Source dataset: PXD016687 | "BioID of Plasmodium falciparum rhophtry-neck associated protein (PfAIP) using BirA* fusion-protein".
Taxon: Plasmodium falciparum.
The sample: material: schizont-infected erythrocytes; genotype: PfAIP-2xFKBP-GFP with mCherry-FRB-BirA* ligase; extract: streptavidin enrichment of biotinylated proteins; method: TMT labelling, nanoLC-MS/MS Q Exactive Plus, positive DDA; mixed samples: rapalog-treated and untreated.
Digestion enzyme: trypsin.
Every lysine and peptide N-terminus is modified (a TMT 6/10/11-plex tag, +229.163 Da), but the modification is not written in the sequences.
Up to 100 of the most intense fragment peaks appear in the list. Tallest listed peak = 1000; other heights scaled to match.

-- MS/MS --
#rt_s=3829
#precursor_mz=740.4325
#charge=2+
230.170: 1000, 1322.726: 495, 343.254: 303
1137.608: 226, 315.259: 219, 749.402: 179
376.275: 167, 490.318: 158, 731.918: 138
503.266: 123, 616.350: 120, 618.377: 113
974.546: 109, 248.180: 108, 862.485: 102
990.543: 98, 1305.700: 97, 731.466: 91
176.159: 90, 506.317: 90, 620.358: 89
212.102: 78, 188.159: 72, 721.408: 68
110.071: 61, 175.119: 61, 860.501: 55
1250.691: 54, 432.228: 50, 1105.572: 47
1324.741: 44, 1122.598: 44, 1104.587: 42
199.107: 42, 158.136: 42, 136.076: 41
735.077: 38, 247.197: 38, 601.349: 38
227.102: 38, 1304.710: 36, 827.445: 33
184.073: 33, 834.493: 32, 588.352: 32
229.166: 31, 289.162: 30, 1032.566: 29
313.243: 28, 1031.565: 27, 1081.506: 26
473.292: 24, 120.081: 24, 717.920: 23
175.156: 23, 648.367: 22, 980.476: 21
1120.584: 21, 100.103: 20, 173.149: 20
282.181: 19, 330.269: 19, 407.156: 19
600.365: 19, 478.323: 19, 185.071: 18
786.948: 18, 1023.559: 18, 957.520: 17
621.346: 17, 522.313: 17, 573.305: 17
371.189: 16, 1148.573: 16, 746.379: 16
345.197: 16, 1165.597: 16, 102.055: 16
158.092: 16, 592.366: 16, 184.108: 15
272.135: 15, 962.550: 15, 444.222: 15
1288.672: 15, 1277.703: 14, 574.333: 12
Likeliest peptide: IYNELQNK (confident)
Molecular formula: C61[13C]8H112N14[15N]2O19 | Theoretical neutral mass: 1478.8499 Da | Precursor error: +0.4 ppm | Matched intensity: 59% | Cleavages seen: 7 of 7 | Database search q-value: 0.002
Annotated peaks: Imm-E 102.055, Imm-Y 136.076, tag ion 230.170, a1 315.259, b1 343.254, int(ELQ) 371.189, y1 376.275, int(YNE) 407.156, y2-NH3 473.292, a2 478.323, y2 490.318, b2 506.317, a3 592.366, y3-H2O 600.365, y3-NH3 601.349, y3 618.377, b3 620.358, a4 721.408, y4 731.466, prec-NH3++ 731.918, b4 749.402, a5 834.493, y5 860.501, b5 862.485, y6-NH3 957.520, a6 962.550, y6 974.546, b6 990.543, b7 1104.587, y7-NH3 1120.584, y7 1137.608